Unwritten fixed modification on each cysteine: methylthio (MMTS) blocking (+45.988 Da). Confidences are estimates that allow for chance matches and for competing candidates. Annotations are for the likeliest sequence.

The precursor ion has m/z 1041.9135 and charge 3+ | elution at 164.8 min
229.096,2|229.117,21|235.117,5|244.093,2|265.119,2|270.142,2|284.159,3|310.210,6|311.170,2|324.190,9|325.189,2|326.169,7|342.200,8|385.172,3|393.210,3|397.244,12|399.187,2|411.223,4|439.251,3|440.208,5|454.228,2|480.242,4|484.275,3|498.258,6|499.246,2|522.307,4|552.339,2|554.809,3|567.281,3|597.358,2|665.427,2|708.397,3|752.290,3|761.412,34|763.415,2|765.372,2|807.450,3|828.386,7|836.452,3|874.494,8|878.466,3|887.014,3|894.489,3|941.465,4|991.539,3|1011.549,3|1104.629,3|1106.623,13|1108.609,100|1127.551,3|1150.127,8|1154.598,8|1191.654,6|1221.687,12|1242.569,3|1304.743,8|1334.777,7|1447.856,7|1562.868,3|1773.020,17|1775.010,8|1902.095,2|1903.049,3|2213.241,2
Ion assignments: y10 1108.609, y7 761.412, b2 229.117, y16 1773.020, y20^2 1106.623, y11 1221.687, int SPVL 397.244, b3-H2O 324.190, y8 874.494, b3 342.200, y21^2 1150.127, y24^2 1304.743, y13 1447.856, int PLD 326.169, y12 1334.777, int PVL 310.210, b5-H2O 498.258, int PH 235.117, b4-H2O 411.223, b18 1903.049, int PLDI 439.251, b10-H2O 991.539, y16^2 887.014, y14 1562.868, int SPV 284.159, y10^2 554.809, b9-H2O 894.489, b8-H2O 807.450, y9 1011.549, int QPLD 454.228, int PLDIL 552.339, int SPN[Deamidated]V 399.187
Potential peptides:
1. EVLSSPVLSPN[Deamidated]VQPLDILIPHLPSTSLTR, moderate, 75%
2. EVLSSPVLSPNVQ[Deamidated]PLDILIPHLPSTSLTR, very weak, 20%
The site of the modification is ambiguous.
Protein match: Arrestin-related trafficking adapter 3 (ALY2, P47029)
Organism: Saccharomyces cerevisiae
Measured neutral mass: 3122.719 Da

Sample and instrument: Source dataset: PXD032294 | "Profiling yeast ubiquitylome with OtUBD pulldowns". The biological source of the sample is Saccharomyces cerevisiae. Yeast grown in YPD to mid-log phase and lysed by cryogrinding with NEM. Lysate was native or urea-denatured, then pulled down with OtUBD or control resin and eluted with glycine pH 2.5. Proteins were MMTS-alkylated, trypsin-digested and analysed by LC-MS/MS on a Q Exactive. Recorded for this sample: material: whole cell lysate, affinity pulldown eluate; medium: YPD; time: mid-exponential phase. The digest was prepared with trypsin. Acquired on Q Exactive.